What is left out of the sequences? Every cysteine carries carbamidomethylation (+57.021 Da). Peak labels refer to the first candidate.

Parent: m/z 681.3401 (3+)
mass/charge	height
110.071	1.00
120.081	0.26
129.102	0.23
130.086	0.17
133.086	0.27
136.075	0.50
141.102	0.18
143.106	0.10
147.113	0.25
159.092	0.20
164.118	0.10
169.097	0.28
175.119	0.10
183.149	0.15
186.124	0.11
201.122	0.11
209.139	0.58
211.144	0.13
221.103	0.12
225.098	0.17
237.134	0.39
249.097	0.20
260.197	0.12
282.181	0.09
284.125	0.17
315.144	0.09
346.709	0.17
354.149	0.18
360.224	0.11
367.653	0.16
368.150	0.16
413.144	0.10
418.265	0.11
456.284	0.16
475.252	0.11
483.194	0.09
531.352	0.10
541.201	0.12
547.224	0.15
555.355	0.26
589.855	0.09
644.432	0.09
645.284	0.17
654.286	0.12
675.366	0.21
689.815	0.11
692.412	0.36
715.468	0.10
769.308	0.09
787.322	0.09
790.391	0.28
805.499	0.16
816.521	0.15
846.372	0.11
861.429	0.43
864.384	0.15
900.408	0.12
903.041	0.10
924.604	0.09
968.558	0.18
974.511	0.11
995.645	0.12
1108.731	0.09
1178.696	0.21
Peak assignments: {"y1": 147.113, "y3": 360.224, "y4": 475.252, "y6": 675.366, "y7": 790.391, "y8": 861.429, "y9": 974.511, "b6": 787.322, "b7": 900.408, "y1-H2O": 129.102, "y1-NH3": 130.086, "b3-H2O": 413.144, "b4-H2O": 541.201, "b5-H2O": 654.286, "b6-H2O": 769.308, "int(LPA)": 282.181, "immonium W": 159.092}
Best candidate: EDWQLDLPAIADSLDNVK
How sure: 0.99
Other possibilities: none
Monoisotopic mass: 2041.0004 Da
Mass error: -0.9 ppm
Matched intensity: 24%
Cleavages seen: 9 of 17
Neutral mass: 2040.998 Da

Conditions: Proteolysis was carried out with trypsin. The instrument in this experiment was Q Exactive; ions were fragmented by HCD.